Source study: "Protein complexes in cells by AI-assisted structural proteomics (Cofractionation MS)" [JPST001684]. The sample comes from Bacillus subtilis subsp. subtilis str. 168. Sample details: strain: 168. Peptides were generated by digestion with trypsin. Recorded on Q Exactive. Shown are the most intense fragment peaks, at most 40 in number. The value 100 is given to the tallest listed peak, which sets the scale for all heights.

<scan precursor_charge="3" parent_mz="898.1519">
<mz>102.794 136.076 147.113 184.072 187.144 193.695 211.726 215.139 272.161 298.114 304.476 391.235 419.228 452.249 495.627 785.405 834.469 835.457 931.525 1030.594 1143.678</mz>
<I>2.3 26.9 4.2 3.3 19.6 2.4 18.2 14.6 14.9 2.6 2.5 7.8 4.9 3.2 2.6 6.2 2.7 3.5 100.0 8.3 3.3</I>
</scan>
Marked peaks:
y1+ +K	147.113
y8+	834.469
y9+ +P	931.525
y10+ +V	1030.594
y11+ +I	1143.678
b2+ +TI	215.139
b3+ +G	272.161
b4+ +F	419.228
a2+	187.144
a4+	391.235
internal PPTGV	452.249
imm Y	136.076
Proposed sequence: TIGFPTANVGLNNSYIVPPTGVYAVK (good)
Modified residues: none; Formula: C125H194N30O36; Monoisotopic mass: 2691.4272 Da; Mass error: +2.5 ppm; Matched intensity: 83%; Cleavages seen: 8 of 25; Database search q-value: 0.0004; Residues the ladder does not order: T1-I2, P5-Y15, P19-V25